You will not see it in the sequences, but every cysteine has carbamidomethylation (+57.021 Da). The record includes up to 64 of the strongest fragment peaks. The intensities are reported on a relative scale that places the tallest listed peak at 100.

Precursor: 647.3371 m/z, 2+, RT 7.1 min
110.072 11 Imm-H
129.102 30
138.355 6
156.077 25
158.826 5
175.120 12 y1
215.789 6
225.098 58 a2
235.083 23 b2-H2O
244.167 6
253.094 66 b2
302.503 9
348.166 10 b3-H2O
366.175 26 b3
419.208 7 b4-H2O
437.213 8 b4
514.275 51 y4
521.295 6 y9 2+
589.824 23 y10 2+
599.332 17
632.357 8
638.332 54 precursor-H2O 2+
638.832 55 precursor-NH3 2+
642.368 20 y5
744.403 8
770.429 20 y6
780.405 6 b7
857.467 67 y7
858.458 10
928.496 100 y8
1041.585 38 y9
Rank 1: N[+0.9840]HIASQKPQNR
Confidence: 99%
Monoisotopic mass: 1292.6585 Da
Explained intensity: 84%
Protein: Sodium/potassium-transporting ATPase subunit beta-2 (100120521, A0A7M7G561)
Residues: 214-224
Protein's organism: Nasonia vitripennis

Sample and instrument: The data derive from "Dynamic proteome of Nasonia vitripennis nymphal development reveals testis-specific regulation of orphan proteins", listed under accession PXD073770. This sample is of Nasonia vitripennis origin. The protease used was trypsin. Analysis was carried out on Q Exactive HF.